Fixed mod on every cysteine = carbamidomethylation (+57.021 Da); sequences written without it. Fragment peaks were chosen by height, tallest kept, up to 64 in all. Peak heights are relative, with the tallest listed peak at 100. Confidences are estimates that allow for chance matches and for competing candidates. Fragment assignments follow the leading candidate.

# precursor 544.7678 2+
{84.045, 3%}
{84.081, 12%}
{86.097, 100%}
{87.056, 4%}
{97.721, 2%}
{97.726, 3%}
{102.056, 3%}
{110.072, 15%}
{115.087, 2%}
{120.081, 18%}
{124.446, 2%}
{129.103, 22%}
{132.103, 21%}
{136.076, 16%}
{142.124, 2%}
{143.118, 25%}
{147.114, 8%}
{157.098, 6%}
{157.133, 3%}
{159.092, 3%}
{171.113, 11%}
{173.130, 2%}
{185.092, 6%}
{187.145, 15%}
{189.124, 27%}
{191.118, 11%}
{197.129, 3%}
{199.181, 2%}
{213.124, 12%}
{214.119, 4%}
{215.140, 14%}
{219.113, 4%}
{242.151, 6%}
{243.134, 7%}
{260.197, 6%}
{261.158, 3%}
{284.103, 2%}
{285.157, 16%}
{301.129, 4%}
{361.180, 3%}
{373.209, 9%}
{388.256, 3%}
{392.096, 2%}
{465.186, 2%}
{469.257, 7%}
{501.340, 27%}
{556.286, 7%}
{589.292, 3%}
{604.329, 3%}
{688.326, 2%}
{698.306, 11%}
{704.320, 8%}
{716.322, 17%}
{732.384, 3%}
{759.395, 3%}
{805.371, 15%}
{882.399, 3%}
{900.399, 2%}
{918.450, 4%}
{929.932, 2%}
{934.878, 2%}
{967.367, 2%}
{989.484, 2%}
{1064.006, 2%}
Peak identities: 132.103 y1; 189.124 y2; 373.209 y4; 219.113 b2; 469.257 b4; 556.286 b5; 716.322 b6; 900.399 b8; 171.113 y2-H2O; 698.306 b6-H2O; 882.399 b8-H2O; 191.118 a2; 688.326 a6; 157.098 int PS-CO; 185.092 int PS; 261.158 int FL; 86.097 imm L/I; 110.072 imm H; 120.081 imm F
Call: AFLHSCPSGL (99%)
Formula: C48H73N13O14S | Theoretical neutral mass: 1087.5121 Da | Cleavages seen: 6 of 9 | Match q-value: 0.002 | Order not shown by the fragments: A1-F2, L3-H4, P7-S8

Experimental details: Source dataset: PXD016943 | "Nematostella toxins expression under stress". This one is from Nematostella vectensis. The sample: material: whole polyps (3 females pooled); strain: North Carolina population; treatment: control (20 °C, normal conditions). Proteolysis was carried out with trypsin. Peptides were fragmented with HCD and the spectra were recorded on Q Exactive.